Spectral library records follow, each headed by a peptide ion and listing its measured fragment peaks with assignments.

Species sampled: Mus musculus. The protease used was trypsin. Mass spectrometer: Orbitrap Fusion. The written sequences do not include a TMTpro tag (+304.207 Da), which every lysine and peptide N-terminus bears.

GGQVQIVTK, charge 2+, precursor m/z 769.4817
• 115.454 <2>
• 119.183 <2>
• 162.249 <3>
• 186.589 <3>
• 194.745 <3>
• 228.134 <3> <internal QV>
• 230.171 <21>
• 232.177 <19>
• 242.150 <5> <internal QI>
• 247.892 <3>
• 270.799 <3>
• 275.208 <3>
• 305.215 <18> <whole tag>
• 308.865 <3>
• 309.817 <3>
• 324.876 <3>
• 333.985 <4>
• 334.242 <4> <a1>
• 362.237 <13> <b1>
• 380.312 <3>
• 385.312 <3>
• 388.288 <4>
• 419.259 <11> <b2>
• 436.285 <9>
• 451.321 <30> <y1>
• 486.250 <4>
• 492.301 <4>
• 519.323 <18> <a3>
• 547.317 <72> <b3>
• 552.369 <36> <y2>
• 618.391 <24> <a4>
• 646.386 <48> <b4>
• 651.438 <29> <y3>
• 663.412 <7>
• 746.449 <12> <a5>
• 764.521 <18> <y4>
• 774.391 <6>
• 774.445 <100> <b5>
• 832.619 <4>
• 842.511 <3>
• 843.539 <4>
• 859.534 <15> <a6>
• 875.554 <6> <y5-NH3>
• 887.529 <53> <b6>
• 892.580 <15> <y5>
• 958.602 <3> <a7>
• 986.597 <36> <b7>
• 991.650 <5> <y6>
• 1069.639 <3> <b8-H2O>
• 1087.645 <8> <b8>
• 1105.659 <4>
• 1134.842 <4>
• 1176.727 <4> <y8>
• 1233.747 <4>
• 1360.798 <5>
• 1375.971 <3>
• 1376.821 <8>
• 1377.820 <10>
• 1378.823 <25>
• 1380.831 <18>
• 1382.843 <7>
• 1383.840 <14>
• 1473.127 <3>
Conf.: 0.99

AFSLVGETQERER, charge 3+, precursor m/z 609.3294
• 118.342 <11>
• 120.081 <23> <immonium F>
• 120.286 <11>
• 120.537 <11>
• 122.542 <11>
• 122.710 <14>
• 123.046 <12>
• 124.098 <13>
• 145.798 <13>
• 146.079 <14>
• 150.984 <14>
• 165.506 <16>
• 169.620 <15>
• 175.119 <44> <y1>
• 179.484 <14>
• 181.536 <56>
• 188.882 <17>
• 189.122 <19>
• 189.844 <16>
• 196.320 <15>
• 210.567 <17>
• 211.774 <17>
• 212.638 <18>
• 260.687 <18>
• 298.576 <20>
• 302.191 <19>
• 304.162 <23> <y2>
• 311.805 <18>
• 313.439 <18>
• 330.182 <24>
• 376.252 <47> <b1>
• 409.711 <35> <y6++>
• 412.223 <22>
• 512.244 <24>
• 523.323 <24> <b2>
• 572.280 <26> <y4-NH3>
• 592.344 <41> <b3-H2O>
• 620.450 <18>
• 646.224 <19>
• 723.441 <33> <b4>
• 725.870 <29> <y12++>
• 776.390 <26>
• 801.385 <23> <y6-NH3>
• 824.916 <38>
• 827.422 <39>
• 833.423 <33>
• 833.925 <69>
• 836.433 <44>
• 944.446 <45>
• 987.453 <100> <y8-NH3>
• 1004.477 <33> <y8>
• 1086.520 <43> <y9-NH3>
• 1199.614 <22> <y10-NH3>
• 1341.614 <21>
• 1416.201 <17>
• 1513.627 <19>
Conf.: 0.99

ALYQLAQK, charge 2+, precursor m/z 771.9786
• 111.406 <15>
• 113.927 <13>
• 114.332 <15>
• 120.199 <13>
• 157.681 <18>
• 173.953 <16>
• 181.545 <53>
• 189.657 <20>
• 201.003 <21>
• 204.084 <20>
• 236.665 <20>
• 305.215 <23> <whole tag>
• 345.685 <22>
• 348.258 <31> <a1>
• 376.253 <100> <b1>
• 451.322 <24> <y1>
• 489.338 <49> <b2>
• 579.379 <35> <y2>
• 643.621 <21>
• 652.400 <45> <b3>
• 666.202 <28>
• 780.460 <56> <b4>
• 857.151 <24>
• 858.085 <23>
• 859.500 <23>
• 893.549 <29> <b5>
• 1212.807 <25>
• 1530.585 <24>
Conf.: 0.99